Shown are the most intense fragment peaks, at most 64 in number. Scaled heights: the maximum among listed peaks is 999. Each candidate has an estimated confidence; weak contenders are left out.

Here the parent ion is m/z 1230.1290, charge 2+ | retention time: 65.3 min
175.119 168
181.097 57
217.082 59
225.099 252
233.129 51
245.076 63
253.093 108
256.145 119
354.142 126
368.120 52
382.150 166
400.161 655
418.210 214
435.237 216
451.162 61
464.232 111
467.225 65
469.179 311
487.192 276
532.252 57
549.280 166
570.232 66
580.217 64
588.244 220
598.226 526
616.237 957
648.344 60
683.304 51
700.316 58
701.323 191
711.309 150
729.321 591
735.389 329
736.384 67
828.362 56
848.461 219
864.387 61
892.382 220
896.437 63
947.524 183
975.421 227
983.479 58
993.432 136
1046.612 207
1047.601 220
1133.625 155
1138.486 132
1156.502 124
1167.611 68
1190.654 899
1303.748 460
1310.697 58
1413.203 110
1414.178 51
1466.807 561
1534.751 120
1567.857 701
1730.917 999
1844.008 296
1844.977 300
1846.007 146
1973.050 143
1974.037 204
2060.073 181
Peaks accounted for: 175.119 is y1; 435.237 is y3; 549.280 is y4; 648.344 is y5; 735.389 is y6; 848.461 is y7; 947.524 is y8; 1046.612 is y9; 1133.625 is y10; 1190.654 is y11; 1303.748 is y12; 1466.807 is y13; 1567.857 is y14; 1730.917 is y15; 1844.008 is y16; 1973.050 is y17; 2060.073 is y18; 400.161 is b3; 487.192 is b4; 616.237 is b5; 729.321 is b6; 892.382 is b7; 993.432 is b8; 1156.502 is b9; 418.210 is y3-NH3; 532.252 is y4-NH3; 382.150 is b3-H2O; 469.179 is b4-H2O; 598.226 is b5-H2O; 711.309 is b6-H2O; 975.421 is b8-H2O; 1138.486 is b9-H2O; 588.244 is a5; 701.323 is a6; 864.387 is a7; 217.082 is internal-SE; 225.099 is internal-HS; 253.093 is internal-DH; 354.142 is internal-HSE; 467.225 is internal-HSEI; 1974.037 is y17 M+1
Putative IDs: {"FDHSEIYTYIGSVVISVNPYR": 0.90}
Mods: none; Formula: C114H167N27O34; Matched intensity: 85%; Bond coverage: 17 of 20; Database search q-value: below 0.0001; From protein: Unconventional myosin-Ib (MYO1B, O43795); Organism: Homo sapiens; Measured neutral mass: 2458.243 Da; Residues whose order the peaks leave open: F1-H3, P19-Y20

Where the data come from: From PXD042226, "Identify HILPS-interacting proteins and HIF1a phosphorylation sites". In terms of species, the sample is from Homo sapiens. Sample details: material: in vitro kinase reaction (recombinant GST-HIF1a); treatment: kinase: PLK1 T210D (active). Digestion enzyme: trypsin. Fragmentation: HCD; instrument: Q Exactive.